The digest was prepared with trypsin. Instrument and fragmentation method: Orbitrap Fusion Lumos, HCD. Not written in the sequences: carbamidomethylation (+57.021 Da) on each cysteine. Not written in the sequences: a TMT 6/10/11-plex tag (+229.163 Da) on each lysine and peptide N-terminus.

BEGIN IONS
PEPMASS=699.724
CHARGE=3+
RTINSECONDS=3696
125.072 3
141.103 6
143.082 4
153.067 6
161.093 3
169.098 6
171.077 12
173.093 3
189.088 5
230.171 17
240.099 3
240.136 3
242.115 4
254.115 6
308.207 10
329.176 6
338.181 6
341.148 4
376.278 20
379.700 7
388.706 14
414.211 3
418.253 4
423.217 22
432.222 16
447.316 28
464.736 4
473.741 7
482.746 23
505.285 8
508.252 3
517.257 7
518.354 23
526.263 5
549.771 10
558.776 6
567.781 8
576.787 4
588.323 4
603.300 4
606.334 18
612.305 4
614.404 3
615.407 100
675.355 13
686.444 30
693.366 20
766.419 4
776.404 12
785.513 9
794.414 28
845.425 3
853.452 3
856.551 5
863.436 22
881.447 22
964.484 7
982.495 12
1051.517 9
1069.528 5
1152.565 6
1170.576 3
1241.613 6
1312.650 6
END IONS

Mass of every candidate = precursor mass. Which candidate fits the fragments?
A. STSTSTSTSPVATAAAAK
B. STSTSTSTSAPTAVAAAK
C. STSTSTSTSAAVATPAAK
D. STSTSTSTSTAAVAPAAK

D
The b and y ion matches total 11 for A, 11 for B, 13 for C and 19 for D.

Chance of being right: 99%
Annotated peaks: y1+ (376.278) | y2+ (447.316) | y3+ (518.354) | y4+ (615.407) | y4++ (308.207) | y5+ (686.444) | y6+ (785.513) | y7+ (856.551) | b2+ (418.253) | b3+ (505.285) | b4+ (606.334) | b5+ (693.366) | b6+ (794.414) | b7+ (881.447) | b8+ (982.495) | b9+ (1069.528) | b10+ (1170.576) | b11+ (1241.613) | b12+ (1312.650) | b4-H2O+ (588.323) | b5-H2O+ (675.355) | b6-H2O+ (776.404) | b7-H2O+ (863.436) | b8-H2O+ (964.484) | b9-H2O+ (1051.517) | b10-H2O+ (1152.565) | a6+ (766.419) | a7+ (853.452) | internal AP-CO (141.103) | internal AA (143.082) | internal TS-CO (161.093) | internal AP (169.098) | internal TS-H2O (171.077) | internal TA (173.093) | internal TS (189.088) | internal APA (240.136) | cleaved tag (230.171)